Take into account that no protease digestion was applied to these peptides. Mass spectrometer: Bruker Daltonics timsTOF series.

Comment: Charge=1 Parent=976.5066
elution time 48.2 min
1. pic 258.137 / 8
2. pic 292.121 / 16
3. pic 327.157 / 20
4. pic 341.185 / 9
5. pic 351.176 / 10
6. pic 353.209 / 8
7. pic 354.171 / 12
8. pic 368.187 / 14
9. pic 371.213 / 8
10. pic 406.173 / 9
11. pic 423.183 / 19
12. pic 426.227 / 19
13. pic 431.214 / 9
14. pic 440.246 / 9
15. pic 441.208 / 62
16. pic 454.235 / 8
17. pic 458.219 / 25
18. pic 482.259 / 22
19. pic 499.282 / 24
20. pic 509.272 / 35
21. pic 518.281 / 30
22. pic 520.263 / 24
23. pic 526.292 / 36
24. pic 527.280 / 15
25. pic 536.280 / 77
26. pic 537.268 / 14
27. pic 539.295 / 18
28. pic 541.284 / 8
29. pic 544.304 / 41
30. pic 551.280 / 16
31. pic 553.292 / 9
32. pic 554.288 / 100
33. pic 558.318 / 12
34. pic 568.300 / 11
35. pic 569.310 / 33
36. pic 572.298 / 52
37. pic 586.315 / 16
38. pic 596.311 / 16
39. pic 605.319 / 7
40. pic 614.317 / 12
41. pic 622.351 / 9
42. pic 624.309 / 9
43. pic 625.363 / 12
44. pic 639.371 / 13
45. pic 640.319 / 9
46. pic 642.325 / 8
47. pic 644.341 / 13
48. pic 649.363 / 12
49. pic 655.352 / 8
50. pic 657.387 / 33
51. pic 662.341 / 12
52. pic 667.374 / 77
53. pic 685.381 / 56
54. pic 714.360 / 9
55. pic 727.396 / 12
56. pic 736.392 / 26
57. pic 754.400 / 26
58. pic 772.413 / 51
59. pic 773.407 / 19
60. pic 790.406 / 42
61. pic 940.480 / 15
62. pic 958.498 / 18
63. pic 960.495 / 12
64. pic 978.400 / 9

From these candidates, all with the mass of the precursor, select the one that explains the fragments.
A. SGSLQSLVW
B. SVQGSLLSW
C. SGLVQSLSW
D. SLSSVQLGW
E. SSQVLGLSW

Option B. b and y ions matched to peaks: 1 for A, 8 for B, 5 for C, 1 for D and 4 for E.

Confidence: 99%
Assigned peaks:
int. GSL 258.14
y_2 292.12
b_4-H2O 354.17
b_5-H2O 441.21
y_4 518.28
a_6 544.30
b_6-H2O 554.29
b_6 572.30
y_5 605.32
y_6-H2O 644.34
a_7 657.39
y_6 662.34
b_7-H2O 667.37
b_7 685.38
b_8-H2O 754.40
b_8 772.41
b_8 isotope 773.41
y_7 790.41
parent-H2O 958.50